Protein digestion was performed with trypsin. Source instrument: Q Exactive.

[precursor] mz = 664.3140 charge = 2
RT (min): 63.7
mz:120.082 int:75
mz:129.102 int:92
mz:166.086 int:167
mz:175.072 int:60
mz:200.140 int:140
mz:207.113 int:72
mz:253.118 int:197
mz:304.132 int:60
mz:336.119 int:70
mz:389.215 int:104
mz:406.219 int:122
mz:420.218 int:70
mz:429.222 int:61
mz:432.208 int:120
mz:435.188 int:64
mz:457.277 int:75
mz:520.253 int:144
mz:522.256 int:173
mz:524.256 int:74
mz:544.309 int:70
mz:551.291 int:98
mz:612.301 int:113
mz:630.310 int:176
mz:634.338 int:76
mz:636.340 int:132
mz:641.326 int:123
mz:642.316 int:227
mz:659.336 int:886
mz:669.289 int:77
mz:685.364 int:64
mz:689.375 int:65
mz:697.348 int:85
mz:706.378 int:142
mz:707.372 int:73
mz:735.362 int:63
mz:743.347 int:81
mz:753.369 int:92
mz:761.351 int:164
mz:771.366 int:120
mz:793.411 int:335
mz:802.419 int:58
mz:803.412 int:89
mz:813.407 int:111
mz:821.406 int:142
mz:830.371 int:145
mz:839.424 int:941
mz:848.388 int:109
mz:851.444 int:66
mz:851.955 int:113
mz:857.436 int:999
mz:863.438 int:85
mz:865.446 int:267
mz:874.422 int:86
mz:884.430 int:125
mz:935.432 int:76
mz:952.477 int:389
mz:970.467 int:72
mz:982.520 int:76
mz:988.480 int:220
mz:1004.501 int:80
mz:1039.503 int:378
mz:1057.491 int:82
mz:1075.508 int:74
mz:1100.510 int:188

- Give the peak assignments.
  166.086: y1 +F; 253.118: y2 +S; 669.289: y6; 457.277: b4; 544.309: b5 +S; 659.336: b6 +D; 857.436: b8 +PT; 429.222: b8(2+); 988.480: b9 +M; 1075.508: b10 +S; 641.326: b6-18; 839.424: b8-18; 420.218: b8-18(2+); 970.467: b9-18; 1057.491: b10-18; 200.140: a2; 175.072: internal-SS; 432.208: internal-KTSD; 120.082: F immonium

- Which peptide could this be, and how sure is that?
    NLKTSDPTMSSF	almost certain

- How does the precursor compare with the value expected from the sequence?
  The calculated m/z equals 664.3136; accordingly, the error equals +0.7 ppm.

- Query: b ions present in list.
  b4, b5, b6, b8, b9 and b10.